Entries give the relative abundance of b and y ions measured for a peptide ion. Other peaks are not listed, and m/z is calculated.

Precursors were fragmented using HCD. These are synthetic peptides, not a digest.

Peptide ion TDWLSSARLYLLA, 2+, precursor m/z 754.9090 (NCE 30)
203.139;0.410 (y(2))
217.082;0.190 (b(2))
316.223;0.030 (y(3))
403.161;0.520 (b(3))
459.227;0.080 (b(8)^2)
515.769;0.100 (b(9)^2)
516.245;0.130 (b(4))
597.301;0.090 (b(10)^2)
603.277;0.040 (b(5))
653.843;0.050 (b(11)^2)
748.472;0.070 (y(6))
819.509;0.090 (y(7))
906.541;0.260 (y(8))
917.448;0.080 (b(8))
993.573;1.000 (y(9))
1030.532;0.200 (b(9))
1106.657;0.350 (y(10))
1193.595;0.440 (b(10))
1292.736;0.070 (y(11))
1306.679;0.610 (b(11))

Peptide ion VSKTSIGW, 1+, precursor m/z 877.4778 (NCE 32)
187.108;0.100 (b(2))
262.119;0.230 (y(2))
315.203;0.500 (b(3))
416.250;1.000 (b(4))
462.235;0.080 (y(4))
503.282;0.660 (b(5))
616.366;0.940 (b(6))
673.388;0.350 (b(7))
691.377;0.530 (y(6))
778.409;0.140 (y(7))

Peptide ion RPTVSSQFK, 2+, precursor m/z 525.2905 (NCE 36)
147.113;0.500 (y(1))
254.161;0.040 (b(2))
271.158;0.020 (b(5)^2)
294.181;0.430 (y(2))
355.209;0.030 (b(3))
422.240;0.010 (y(3))
447.240;0.010 (y(8)^2)
454.277;0.150 (b(4))
509.272;0.030 (y(4))
541.309;0.220 (b(5))
596.304;0.050 (y(5))
628.341;0.410 (b(6))
695.372;0.020 (y(6))
756.400;1.000 (b(7))
796.420;0.030 (y(7))
893.473;0.140 (y(8))
903.468;0.240 (b(8))

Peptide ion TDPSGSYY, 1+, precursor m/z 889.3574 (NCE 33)
182.081;0.050 (y(1))
217.082;0.090 (b(2))
314.135;0.040 (b(3))
345.145;0.260 (y(2))
401.167;0.050 (b(4))
432.177;0.040 (y(3))
458.188;0.140 (b(5))
489.198;0.020 (y(4))
545.220;0.390 (b(6))
576.230;0.070 (y(5))
673.283;1.000 (y(6))
708.284;0.210 (b(7))
788.310;0.020 (y(7))

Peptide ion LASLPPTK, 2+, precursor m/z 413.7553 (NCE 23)
147.113;0.020 (y(1))
185.128;0.440 (b(2))
272.160;0.080 (b(3))
321.695;0.020 (y(6)^2)
345.213;0.020 (y(3))
385.245;0.020 (b(4))
442.266;0.500 (y(4))
555.350;0.070 (y(5))
642.382;1.000 (y(6))
713.419;0.330 (y(7))

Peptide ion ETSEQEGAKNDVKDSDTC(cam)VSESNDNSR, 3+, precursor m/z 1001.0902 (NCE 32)
175.119;0.040 (y(1))
231.098;0.040 (b(2))
262.151;0.030 (y(2))
318.130;0.040 (b(3))
376.194;0.210 (y(3))
447.172;0.050 (b(4))
491.221;0.030 (y(4))
575.231;0.030 (b(5))
595.252;0.030 (b(11)^2)
605.264;0.080 (y(5))
692.296;0.290 (y(6))
704.273;0.050 (b(6))
766.347;0.120 (b(14)^2)
809.863;0.030 (b(15)^2)
821.338;0.200 (y(7))
832.332;0.040 (b(8))
857.353;0.180 (y(15)^2)
867.377;0.110 (b(16)^2)
906.887;0.170 (y(16)^2)
908.370;1.000 (y(8))
917.901;0.030 (b(17)^2)
964.400;0.040 (y(17)^2)
997.916;0.040 (b(18)^2)
1007.439;0.350 (y(9))
1021.422;0.080 (y(18)^2)
1047.450;0.040 (b(19)^2)
1074.470;0.060 (b(10))
1085.469;0.090 (y(19)^2)
1120.988;0.040 (y(20)^2)
1149.499;0.220 (y(21)^2)
1167.469;0.310 (y(10))
1189.497;0.160 (b(11))
1214.020;0.070 (y(22)^2)
1268.517;0.250 (y(11))
1278.049;0.040 (y(23)^2)
1288.565;0.100 (b(12))
1383.544;0.090 (y(12))
1386.086;0.050 (y(25)^2)
1470.576;0.190 (y(13))
1585.603;0.170 (y(14))
1713.698;0.050 (y(15))
1812.766;0.030 (y(16))

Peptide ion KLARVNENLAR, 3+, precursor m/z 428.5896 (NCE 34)
175.119;0.200 (y(1))
246.156;0.050 (y(2))
359.240;0.050 (y(3))
463.264;0.020 (b(8)^2)
473.283;0.060 (y(4))
486.273;0.020 (y(8)^2)
521.791;0.520 (y(9)^2)
578.333;1.000 (y(10)^2)
602.326;0.020 (y(5))
716.369;0.030 (y(6))
815.437;0.030 (y(7))

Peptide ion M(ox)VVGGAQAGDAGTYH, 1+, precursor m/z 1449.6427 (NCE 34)
156.077;1.000 (y(1))
247.111;0.130 (b(2))
319.140;0.610 (y(2))
346.180;0.200 (b(3))
420.188;0.170 (y(3))
477.209;0.420 (y(4))
531.260;0.070 (b(6))
548.246;0.960 (y(5))
663.273;0.180 (y(6))
720.295;0.600 (y(7))
730.355;0.070 (b(8))
791.332;0.600 (y(8))
919.390;0.080 (y(9))
990.428;0.100 (y(10))
1047.449;0.110 (y(11))
1104.470;0.400 (y(12))
1203.539;0.340 (y(13))
1302.607;0.140 (y(14))

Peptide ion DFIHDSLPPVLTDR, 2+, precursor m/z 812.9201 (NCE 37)
175.119;0.310 (y(1))
263.103;0.210 (b(2))
290.146;0.030 (y(2))
376.187;0.010 (b(3))
391.194;0.040 (y(3))
399.229;0.010 (y(7)^2)
504.278;0.060 (y(4))
513.246;0.100 (b(4))
603.346;0.020 (y(5))
625.330;0.060 (y(11)^2)
628.273;0.150 (b(5))
700.399;0.130 (y(6))
715.305;0.120 (b(6))
797.452;1.000 (y(7))
828.389;0.030 (b(7))
910.536;0.110 (y(8))
997.568;0.470 (y(9))
1112.595;0.400 (y(10))
1249.654;0.150 (y(11))

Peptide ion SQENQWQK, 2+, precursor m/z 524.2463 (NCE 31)
147.113;0.270 (y(1))
216.098;0.650 (b(2))
275.171;0.160 (y(2))
345.140;0.080 (b(3))
459.183;0.040 (b(4))
461.251;0.260 (y(3))
587.242;0.050 (b(5))
589.309;0.100 (y(4))
703.352;0.370 (y(5))
773.321;0.020 (b(6))
832.395;1.000 (y(6))

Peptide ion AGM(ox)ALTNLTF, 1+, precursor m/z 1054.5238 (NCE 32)
267.134;0.140 (y(2))
276.101;1.000 (b(3))
347.138;0.780 (b(4))
460.222;0.530 (b(5))
561.270;0.190 (b(6))
675.313;0.190 (b(7))
788.397;0.380 (b(8))